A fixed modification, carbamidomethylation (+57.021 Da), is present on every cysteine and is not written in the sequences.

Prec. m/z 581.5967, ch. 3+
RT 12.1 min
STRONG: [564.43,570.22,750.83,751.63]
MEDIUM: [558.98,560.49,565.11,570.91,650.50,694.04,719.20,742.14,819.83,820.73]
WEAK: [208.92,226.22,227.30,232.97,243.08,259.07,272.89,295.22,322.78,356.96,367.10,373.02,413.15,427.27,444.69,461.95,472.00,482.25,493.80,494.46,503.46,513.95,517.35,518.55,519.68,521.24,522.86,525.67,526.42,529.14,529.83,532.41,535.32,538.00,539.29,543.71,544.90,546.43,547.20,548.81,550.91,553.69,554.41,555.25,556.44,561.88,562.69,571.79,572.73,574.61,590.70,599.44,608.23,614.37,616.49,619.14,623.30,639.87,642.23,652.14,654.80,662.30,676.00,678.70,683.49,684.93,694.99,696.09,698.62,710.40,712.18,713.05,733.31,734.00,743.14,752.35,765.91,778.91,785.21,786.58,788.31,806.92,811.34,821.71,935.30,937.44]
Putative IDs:
- NQNSENNRYETM(+15.99)VK: almost certain
Modified residues: oxidation on M12 | Elemental formula: C69H111N23O28S | Calculated monoisotopic mass: 1741.7690 Da | Precursor error: -0.4 ppm | Bonds covered: 6 of 13 | Protein: Flagellar hook-associated protein 1 (flgK, A0A5D0WP00) | Observed mass: 1741.768 Da | Order not fixed by the main ion series: N1-Q2, E5-N7, R8-Y9, E10-T11, M12-K14
What each peak is:
y12++: 750.83
y11++: 694.04
y10++: 650.50
y12-H2O++ or y12-NH3++: 742.14
b2: 243.08
y5: 623.30
y7++: 472.00
b11++: 676.00
b5-H2O: 555.25

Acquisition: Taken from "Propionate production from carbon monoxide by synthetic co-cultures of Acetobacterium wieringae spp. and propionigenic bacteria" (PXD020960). Species in the dataset: Acetobacterium wieringae and Anaerotignum neopropionicum DSM 3847. Sample conditions: strain: Acetobacterium wieringae strain JM + Anaerotignum neopropionicum DSM 3847; material: cell pellet; treatment: carbon monoxide with 20 mM acetate; medium: basal medium with 1 mM formate, 0.1 g/L yeast extract, 20 mM acetate, CO/N2/CO2 (50:30:20) headspace; time: day 15; extract: SDS lysate, in-gel trypsin digest; fraction: gel slice 2. Proteins were digested with trypsin. Spectra were acquired by CID fragmentation; the instrument was LTQ Orbitrap. The fragment scans are low resolution (about ±0.5 m/z).